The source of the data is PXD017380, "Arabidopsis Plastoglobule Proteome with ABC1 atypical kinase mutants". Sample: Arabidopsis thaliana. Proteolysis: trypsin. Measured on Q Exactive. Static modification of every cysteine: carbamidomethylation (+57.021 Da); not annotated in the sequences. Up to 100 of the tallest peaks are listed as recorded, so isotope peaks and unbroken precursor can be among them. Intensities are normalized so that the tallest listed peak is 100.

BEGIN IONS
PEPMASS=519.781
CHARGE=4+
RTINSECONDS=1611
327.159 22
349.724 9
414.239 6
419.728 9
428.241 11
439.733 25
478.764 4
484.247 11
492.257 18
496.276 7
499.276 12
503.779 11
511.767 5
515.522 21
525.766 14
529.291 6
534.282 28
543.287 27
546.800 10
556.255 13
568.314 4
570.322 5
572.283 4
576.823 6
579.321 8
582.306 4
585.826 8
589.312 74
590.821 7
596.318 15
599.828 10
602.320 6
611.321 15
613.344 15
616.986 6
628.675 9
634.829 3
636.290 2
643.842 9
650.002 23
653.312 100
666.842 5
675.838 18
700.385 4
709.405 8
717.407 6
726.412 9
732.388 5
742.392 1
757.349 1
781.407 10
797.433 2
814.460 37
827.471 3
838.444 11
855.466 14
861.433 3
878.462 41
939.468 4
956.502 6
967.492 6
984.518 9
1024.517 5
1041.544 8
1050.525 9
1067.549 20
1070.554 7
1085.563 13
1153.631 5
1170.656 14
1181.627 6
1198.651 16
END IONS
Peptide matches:
- KVRNDLEETLPKPYM[Oxidation]AR	almost certain
Mods: oxidation on M15
Monoisotopic mass: 2075.0834 Da
Explained intensity: 82%
Bond coverage: 11 of 16
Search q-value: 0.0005
From protein: Probable peroxygenase 3 (PXG3, O22788)
Order not shown by the fragments: R3-D5, Y14-R17
Interpreted peaks:
653.312  y5
589.312  y5-CH4SO
878.462  y7
814.460  y7-CH4SO
534.282  b9-H2O^2
543.287  b9^2
439.733  y7^2
650.002  y16^3
327.159  y5^2
515.522  precursor-NH3^4
1067.549  b9-H2O
492.257  y4-CH4SO
675.838  y11^2
1198.651  b10
613.344  b5
611.321  y10^2
596.318  b5-NH3
1170.656  a10
855.466  b7
1085.563  b9
556.255  y4
428.241  b7^2
838.444  b7-NH3
503.779  precursor-CH4SO^4
484.247  b8-NH3^2
546.800  y9^2
781.407  y6
599.828  b10^2
643.842  y11-CH4SO^2
419.728  b7-NH3^2
984.518  b8
709.405  b6-NH3
579.321  y10-CH4SO^2
590.821  b10-H2O^2
496.276  y8^2
967.492  b8-NH3
1181.627  b10-NH3
717.407  y6-CH4SO
602.320  y10-H2O^2
616.986  y15^3
666.842  y11-H2O^2
732.388  y12^2
700.385  y12-CH4SO^2
861.433  y7-NH3
636.290  y5-NH3